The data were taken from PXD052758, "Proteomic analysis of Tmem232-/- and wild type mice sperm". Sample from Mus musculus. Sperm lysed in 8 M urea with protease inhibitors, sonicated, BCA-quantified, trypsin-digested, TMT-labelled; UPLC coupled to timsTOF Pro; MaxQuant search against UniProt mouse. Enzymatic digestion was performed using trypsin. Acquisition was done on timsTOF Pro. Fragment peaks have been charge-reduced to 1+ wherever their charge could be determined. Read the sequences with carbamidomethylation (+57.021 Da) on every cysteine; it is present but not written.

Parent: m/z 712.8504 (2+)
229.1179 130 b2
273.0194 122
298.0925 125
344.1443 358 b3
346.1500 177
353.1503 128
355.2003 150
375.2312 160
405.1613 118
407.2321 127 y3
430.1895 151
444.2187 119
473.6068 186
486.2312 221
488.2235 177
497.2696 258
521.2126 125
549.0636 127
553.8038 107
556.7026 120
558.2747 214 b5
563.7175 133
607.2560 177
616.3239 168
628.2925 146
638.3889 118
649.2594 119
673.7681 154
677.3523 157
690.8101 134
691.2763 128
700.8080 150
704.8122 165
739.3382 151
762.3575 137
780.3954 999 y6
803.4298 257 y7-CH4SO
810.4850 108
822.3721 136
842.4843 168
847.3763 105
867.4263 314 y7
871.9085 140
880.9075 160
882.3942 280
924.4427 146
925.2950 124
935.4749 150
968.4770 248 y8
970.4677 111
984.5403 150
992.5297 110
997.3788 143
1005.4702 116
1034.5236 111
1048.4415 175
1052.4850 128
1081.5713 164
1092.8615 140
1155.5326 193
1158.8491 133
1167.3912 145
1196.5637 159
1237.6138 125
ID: DIDITSPEFM[+15.9949]IK
ID confidence: very high
Also possible: none
Mods: oxidation on M10
Chemical formula: C63H101N13O22S
Error: -3.0 ppm
Matched intensity: 24%
Cleavages seen: 6 of 11
Protein match: AHNAK nucleoprotein (Ahnak, E9Q616)
Neutral mass: 1423.686 Da
Order not shown by the fragments: D1-I2, P7-F9, M10-K12